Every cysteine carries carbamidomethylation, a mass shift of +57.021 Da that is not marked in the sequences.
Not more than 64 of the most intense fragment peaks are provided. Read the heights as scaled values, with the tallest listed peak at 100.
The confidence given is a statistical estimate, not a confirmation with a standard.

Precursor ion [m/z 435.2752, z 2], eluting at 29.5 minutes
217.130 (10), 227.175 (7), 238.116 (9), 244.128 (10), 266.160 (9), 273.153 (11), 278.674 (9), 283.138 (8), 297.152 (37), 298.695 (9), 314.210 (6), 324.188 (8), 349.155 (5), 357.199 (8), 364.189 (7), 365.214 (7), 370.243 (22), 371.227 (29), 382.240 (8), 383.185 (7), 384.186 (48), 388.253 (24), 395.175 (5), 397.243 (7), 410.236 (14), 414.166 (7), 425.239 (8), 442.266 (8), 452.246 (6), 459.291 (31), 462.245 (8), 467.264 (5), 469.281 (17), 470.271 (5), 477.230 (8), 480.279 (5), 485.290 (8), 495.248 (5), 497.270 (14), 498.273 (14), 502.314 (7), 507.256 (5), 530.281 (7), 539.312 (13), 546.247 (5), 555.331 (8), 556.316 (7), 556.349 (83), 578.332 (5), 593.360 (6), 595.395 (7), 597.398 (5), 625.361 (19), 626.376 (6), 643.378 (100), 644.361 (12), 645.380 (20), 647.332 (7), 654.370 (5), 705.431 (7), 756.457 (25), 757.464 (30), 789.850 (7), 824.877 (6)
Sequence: LLSPAQLK (confidence 0.99)
Formula: C40H72N10O11
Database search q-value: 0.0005
Source protein: Exopolyphosphatase (ppx1, A0A0H3C928)
Protein positions: 420-427
Observed mass: 868.536 Da
Ion assignments: 388.253 (y3), 459.291 (y4), 556.349 (y5), 278.674 (y5^2), 643.378 (y6), 756.457 (y7), 227.175 (b2), 314.210 (b3), 370.243 (y3-18), 371.227 (y3-17), 442.266 (y4-17), 539.312 (y5-17), 625.361 (y6-18), 705.431 (b7-18), 384.186 (int. SPAQ), 410.236 (int. PAQL)

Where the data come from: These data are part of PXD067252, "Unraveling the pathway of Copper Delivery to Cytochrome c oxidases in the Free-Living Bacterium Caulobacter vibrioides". Source species: Caulobacter vibrioides NA1000. The sample: strain: NA1000; material: whole cells. Digestion was done with trypsin. Measurements were performed with timsTOF Pro as the instrument.